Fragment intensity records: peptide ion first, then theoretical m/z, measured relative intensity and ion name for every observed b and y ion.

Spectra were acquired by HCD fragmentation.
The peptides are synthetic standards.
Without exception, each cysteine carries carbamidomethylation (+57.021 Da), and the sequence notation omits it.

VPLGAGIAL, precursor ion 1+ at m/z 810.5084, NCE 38
132.102 44 y_1
197.128 999 b_2
203.139 264 y_2
310.213 176 b_3
367.234 705 b_4
438.271 309 b_5
495.293 558 b_6
608.377 162 b_7
679.414 73 b_8
711.440 118 y_8

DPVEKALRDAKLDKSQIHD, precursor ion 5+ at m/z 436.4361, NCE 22
134.045 60 y_1
213.087 40 b_2
271.104 20 y_2
312.155 10 b_3
319.166 20 y_8^3
361.865 20 y_9^3
364.190 10 y_6^2
385.544 999 y_10^3
408.563 10 b_11^3
421.704 40 y_7^2
441.198 10 b_4
446.258 20 b_12^3
455.261 240 b_8^2
478.246 190 y_8^2
512.775 500 b_9^2
513.614 20 y_13^3
527.298 10 b_14^3
537.293 30 y_14^3
542.293 10 y_9^2
556.309 40 b_15^3
579.992 30 y_15^3
599.278 10 y_5
612.341 20 b_11^2
623.006 30 y_16^3
656.029 20 y_17^3

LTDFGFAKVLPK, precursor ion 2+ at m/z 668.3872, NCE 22
147.113 50 y_1
215.139 180 b_2
244.166 999 y_2
330.166 240 b_3
357.250 180 y_3
456.318 80 y_4
477.234 100 b_4
503.808 480 y_9^2
534.256 80 b_5
561.321 609 y_10^2
584.413 90 y_5
595.334 30 b_11^2
611.845 400 y_11^2
655.450 200 y_6
681.324 90 b_6
752.361 60 b_7
802.519 120 y_7
859.540 410 y_8
880.456 50 b_8
979.525 150 b_9
1006.608 160 y_9
1092.609 769 b_10
1121.635 310 y_10

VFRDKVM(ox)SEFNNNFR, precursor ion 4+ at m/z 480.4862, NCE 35
161.597 10 y_2^2
175.119 879 y_1
218.619 10 y_3^2
247.144 50 b_2
275.640 10 y_4^2
322.187 999 y_2
323.687 20 b_5^2
370.187 20 b_9^3
373.221 70 b_6^2
403.245 80 b_3
419.210 290 b_10^3
436.230 599 y_3
446.739 100 b_7^2
490.255 230 b_8^2
495.238 30 b_12^3
518.272 130 b_4
533.252 270 b_13^3
550.273 410 y_4
554.776 400 b_9^2
628.311 120 b_10^2
646.367 180 b_5
664.316 60 y_5
685.332 110 b_11^2
742.354 20 b_12^2
745.436 130 b_6
892.471 90 b_7
1108.546 30 b_9

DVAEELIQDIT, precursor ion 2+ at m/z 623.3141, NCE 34
120.066 590 y_1
215.103 650 b_2
233.150 132 y_2
286.140 277 b_3
415.182 229 b_4
476.235 60 y_4
544.225 674 b_5
657.309 999 b_6
770.393 253 b_7
898.452 36 b_8
1013.479 48 b_9

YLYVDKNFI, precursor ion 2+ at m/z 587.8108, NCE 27
132.102 110 y_1
277.155 769 b_2
279.170 70 y_2
393.213 20 y_3
440.218 170 b_3
449.737 50 y_7^2
521.308 100 y_4
539.286 20 b_4
636.335 370 y_5
654.313 20 b_5
735.404 360 y_6
782.408 30 b_6
896.451 130 b_7
898.467 999 y_7
1011.551 90 y_8
1043.520 100 b_8

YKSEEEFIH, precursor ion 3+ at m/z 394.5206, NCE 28
156.077 999 y_1
208.618 20 y_3^2
269.161 250 y_2
292.166 70 b_2
416.229 230 y_3
508.240 50 b_4
509.746 130 y_8^2
545.272 120 y_4
637.283 50 b_5
674.314 40 y_5
890.389 50 y_7

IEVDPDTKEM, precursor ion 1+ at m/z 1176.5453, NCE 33
243.134 549 b_2
279.101 30 y_2
342.202 60 b_3
407.196 350 y_3
457.229 180 b_4
508.244 350 y_4
623.271 70 y_5
669.309 40 b_6
720.323 999 y_6
770.357 100 b_7
835.350 80 y_7
898.452 50 b_8
934.419 50 y_8
1027.494 130 b_9
1063.461 20 y_9

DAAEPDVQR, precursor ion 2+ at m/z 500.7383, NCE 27
175.119 20 y_1
187.071 260 b_2
258.108 270 b_3
303.178 30 y_2
307.666 180 y_5^2
387.151 90 b_4
402.246 60 y_3
517.273 20 y_4
614.326 999 y_5
743.368 170 y_6
814.405 160 y_7

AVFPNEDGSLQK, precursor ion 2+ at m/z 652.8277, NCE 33
147.113 110 y_1
171.113 450 b_2
275.171 90 y_2
318.181 50 b_3
388.255 70 y_3
445.714 10 y_8^2
475.287 60 y_4
494.241 999 y_9^2
532.309 300 y_5
567.775 280 y_10^2
647.336 200 y_6
776.378 200 y_7
890.421 430 y_8
987.474 809 y_9
1134.543 140 y_10